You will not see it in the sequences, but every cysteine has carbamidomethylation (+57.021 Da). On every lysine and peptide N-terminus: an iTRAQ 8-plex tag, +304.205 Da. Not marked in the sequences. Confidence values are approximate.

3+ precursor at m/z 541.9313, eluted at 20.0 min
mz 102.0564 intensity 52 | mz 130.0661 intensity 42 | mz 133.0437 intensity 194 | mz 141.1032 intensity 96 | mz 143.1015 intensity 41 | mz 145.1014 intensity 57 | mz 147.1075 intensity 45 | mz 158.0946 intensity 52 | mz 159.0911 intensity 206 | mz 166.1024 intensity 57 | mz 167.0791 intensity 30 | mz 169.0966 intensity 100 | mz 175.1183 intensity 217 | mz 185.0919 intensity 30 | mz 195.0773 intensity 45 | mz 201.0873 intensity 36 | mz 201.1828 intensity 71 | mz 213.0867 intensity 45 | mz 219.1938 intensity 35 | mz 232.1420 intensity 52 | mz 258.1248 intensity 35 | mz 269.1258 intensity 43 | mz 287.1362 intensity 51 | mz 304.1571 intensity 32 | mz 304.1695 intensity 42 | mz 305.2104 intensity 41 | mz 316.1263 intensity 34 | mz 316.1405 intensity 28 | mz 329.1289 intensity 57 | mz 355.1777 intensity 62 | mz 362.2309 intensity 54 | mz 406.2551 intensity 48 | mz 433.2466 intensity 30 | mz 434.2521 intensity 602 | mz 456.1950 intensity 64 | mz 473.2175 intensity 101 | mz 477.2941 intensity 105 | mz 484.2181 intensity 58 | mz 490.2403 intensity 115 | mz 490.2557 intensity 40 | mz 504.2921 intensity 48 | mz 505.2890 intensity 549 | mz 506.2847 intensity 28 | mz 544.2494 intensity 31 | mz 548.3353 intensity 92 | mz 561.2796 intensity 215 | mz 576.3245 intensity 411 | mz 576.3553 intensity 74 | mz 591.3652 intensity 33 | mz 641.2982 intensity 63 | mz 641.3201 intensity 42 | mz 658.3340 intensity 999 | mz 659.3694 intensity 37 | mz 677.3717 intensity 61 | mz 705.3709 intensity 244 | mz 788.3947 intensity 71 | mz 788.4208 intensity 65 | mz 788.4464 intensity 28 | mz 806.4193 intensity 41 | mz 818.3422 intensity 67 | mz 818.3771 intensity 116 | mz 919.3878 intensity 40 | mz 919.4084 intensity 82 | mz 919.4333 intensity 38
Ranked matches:
#1 EAAETCPAWER: 0.99
Modifications: only the fixed ones
Molecular formula: C62[13C]7H106N19[15N]O23S
Calculated monoisotopic mass: 1622.7666 Da
Mass error: +3.4 ppm
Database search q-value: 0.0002
Species: Felis catus
Order not fixed by the main ion series: none
Fragment annotation: imm(E) (102.0564); imm(C(cam)) (133.0437); internal-PA-28 (141.1032); y1-17 (158.0946); imm(W) (159.0911); internal-PA (169.0966); y1 (175.1183); internal-AE (201.0873); internal-AW (258.1248); y2-17 (287.1362); y2 (304.1571); tag ion (305.2104); internal-WE (316.1263); internal-CPA (329.1289); internal-PAW (355.1777); a1 (406.2551); b1 (434.2521); y3-17 (473.2175); a2 (477.2941); internal-PAWE (484.2181); y3 (490.2403); b2 (505.2890); y4-17 (544.2494); a3 (548.3353); y4 (561.2796); b3 (576.3245); y5-17 (641.2982); y5 (658.3340); a4 (677.3717); b4 (705.3709); b5-18 (788.4208); b5 (806.4193); y6 (818.3771); y7 (919.4084)

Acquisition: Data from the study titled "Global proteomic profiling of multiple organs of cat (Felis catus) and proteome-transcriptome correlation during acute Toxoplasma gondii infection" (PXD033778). The sample was taken from Felis catus. Experimental condition: time: 7 days post-infection. The protease here was trypsin. The experiment used TripleTOF 5600 as its mass spectrometer.